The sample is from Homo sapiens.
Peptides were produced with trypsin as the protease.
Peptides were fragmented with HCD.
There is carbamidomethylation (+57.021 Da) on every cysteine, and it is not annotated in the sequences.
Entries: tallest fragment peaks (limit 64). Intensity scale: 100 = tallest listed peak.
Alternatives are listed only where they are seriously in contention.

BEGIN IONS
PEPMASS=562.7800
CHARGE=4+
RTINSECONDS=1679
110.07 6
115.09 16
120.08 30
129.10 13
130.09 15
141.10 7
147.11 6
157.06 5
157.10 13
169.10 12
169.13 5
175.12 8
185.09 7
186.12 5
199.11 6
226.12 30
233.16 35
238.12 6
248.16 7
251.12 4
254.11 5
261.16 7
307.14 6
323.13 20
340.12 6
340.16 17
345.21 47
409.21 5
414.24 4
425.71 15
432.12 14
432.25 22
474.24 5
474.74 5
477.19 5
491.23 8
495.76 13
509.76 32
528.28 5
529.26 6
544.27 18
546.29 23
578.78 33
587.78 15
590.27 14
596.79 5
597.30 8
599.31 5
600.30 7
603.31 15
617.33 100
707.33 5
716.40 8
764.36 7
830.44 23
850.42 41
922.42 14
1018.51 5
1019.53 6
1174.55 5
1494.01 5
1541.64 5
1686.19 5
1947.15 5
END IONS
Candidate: FILHHSDPASSPQ(deam)NVANSPTK, 75%; or FILHHSDPASSPQNVANSPTK isolated at M+1, 15%; or FILHHSDPASSPQN(deam)VANSPTK, 5%
From protein: Thioredoxin domain-containing protein 11 (TXNDC11, Q6PKC3) | Position in protein: 793-813 | Protein's organism: Homo sapiens | Neutral mass: 2247.091 Da
Peak identities for the first candidate: y6 617.33, y3 345.21, b7 850.42, a2 233.16, b9²⁺ 509.76, imm(F) 120.08, y5 546.29, y8 830.44, y4 432.25, b10-H2O²⁺ 544.27, y1-NH3 130.09, b11-H2O²⁺ 587.78, b7²⁺ 425.71, int SP-CO 157.10, y1-H2O 129.10, int PA 169.10, y7 716.40, y2 248.16, int SP 185.09, b2 261.16, y6-NH3 600.30, int PA-CO 141.10, int PT 199.11, y5-NH3 529.26, int HSD 340.12, y1 147.11, imm(H) 110.07, y6-H2O 599.31, int HHSD 477.19, b8²⁺ iso1 474.74, b8²⁺ 474.24, b9 1018.51, b11²⁺ 596.79, y5-H2O 528.28, y4-H2O 414.24